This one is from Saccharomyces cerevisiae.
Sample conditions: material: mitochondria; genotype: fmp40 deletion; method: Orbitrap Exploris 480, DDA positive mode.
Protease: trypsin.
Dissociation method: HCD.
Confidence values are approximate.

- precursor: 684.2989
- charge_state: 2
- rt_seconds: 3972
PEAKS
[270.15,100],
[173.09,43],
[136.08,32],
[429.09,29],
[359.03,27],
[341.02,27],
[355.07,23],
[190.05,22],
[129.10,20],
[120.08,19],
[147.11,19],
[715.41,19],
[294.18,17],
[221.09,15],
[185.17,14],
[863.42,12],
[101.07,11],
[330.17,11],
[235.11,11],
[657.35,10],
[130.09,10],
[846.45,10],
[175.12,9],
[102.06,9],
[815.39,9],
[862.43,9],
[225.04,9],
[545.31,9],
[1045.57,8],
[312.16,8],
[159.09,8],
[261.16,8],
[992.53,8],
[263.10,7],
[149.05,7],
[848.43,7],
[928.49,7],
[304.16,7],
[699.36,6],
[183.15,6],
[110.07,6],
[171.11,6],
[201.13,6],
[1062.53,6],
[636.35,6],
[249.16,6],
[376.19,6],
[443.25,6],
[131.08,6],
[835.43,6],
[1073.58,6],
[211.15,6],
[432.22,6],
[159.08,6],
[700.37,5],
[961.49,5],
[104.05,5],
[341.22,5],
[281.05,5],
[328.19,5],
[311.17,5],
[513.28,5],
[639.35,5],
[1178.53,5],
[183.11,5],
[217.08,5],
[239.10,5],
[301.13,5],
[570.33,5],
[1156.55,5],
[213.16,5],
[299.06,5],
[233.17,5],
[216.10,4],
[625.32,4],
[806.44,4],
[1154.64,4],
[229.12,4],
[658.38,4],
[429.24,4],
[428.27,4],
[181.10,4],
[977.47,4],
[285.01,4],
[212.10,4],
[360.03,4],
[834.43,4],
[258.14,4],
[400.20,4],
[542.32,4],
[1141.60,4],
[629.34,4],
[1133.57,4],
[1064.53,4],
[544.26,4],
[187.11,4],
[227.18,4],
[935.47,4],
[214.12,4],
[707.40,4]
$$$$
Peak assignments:
147.11: y1
294.18: y2
570.33: y4
848.43: y6
977.47: y7
1178.53: y9
190.05: b1
129.10: y1-18
130.09: y1-17
102.06: E immonium
104.05: M immonium
120.08: F immonium
136.08: Y immonium
Peptide matches:
  [+42.0106]-M[+15.9949]NSEYDYLFK [99%]
PTMs: acetylation on the N-terminus and oxidation on M1 | Formula: C62H86N12O21S | Intensity explained: 19% | Protein: GTP-binding protein YPT1 (YPT1, P01123) | Position in protein: 1-10 | Observed mass: 1366.583 Da